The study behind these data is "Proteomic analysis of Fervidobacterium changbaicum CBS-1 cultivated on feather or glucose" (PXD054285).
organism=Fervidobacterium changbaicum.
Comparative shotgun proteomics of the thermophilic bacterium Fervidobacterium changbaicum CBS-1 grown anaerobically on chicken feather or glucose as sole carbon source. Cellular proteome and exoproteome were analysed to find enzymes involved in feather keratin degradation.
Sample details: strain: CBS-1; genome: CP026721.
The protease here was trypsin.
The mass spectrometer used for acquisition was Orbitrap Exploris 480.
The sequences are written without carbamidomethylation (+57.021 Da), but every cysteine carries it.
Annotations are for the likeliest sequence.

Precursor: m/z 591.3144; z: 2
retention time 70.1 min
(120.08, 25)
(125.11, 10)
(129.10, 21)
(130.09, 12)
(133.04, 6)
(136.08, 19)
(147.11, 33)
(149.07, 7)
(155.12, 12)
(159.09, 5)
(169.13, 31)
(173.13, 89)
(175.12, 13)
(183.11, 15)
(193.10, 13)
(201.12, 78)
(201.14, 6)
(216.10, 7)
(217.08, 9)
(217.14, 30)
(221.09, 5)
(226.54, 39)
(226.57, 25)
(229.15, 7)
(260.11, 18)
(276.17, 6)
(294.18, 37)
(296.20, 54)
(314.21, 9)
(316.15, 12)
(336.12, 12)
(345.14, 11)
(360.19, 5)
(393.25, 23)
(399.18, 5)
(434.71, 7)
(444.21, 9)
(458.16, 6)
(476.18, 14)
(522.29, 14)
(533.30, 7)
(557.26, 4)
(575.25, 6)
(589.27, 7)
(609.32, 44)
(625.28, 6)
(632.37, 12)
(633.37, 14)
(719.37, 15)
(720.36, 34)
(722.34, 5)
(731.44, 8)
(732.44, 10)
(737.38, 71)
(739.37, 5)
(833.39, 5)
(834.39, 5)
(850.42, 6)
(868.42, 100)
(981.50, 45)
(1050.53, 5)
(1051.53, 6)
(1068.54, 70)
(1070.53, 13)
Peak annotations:
147.11: y1
294.18: y2
393.25: y3
522.29: y4
609.32: y5
737.38: y6
868.42: y7
434.71: y7++
981.50: y8
1068.54: y9
201.12: b2
314.21: b3
129.10: y1-H2O
130.09: y1-NH3
276.17: y2-H2O
719.37: y6-H2O
720.36: y6-NH3
360.19: y6-H2O++
1050.53: y9-H2O
183.11: b2-H2O
296.20: b3-H2O
173.13: a2
216.10: internal QS
217.08: internal SE
260.11: internal MQ
316.15: internal SEV
345.14: internal QSE
444.21: internal QSEV
476.18: internal MQSE
120.08: Imm-F
1051.53: y9-H2O isotope
Peptide call: LSLMQSEVFK - 99%
Molecular formula: C53H88N12O16S; Bond coverage: 9 of 9; From protein: ABC transporter substrate-binding protein (CBS1_05560, A0ABX5QRY7); Organism: Fervidobacterium changbaicum; Neutral mass: 1180.614 Da; Order not fixed by the main ion series: none
Probable co-eluting peptide: GYDLVVLSTGR, charge 2, m/z 590.32; its peaks: y1 175.12, b2 221.09, b3 336.12, y5 533.30, y6 632.37, y7 731.44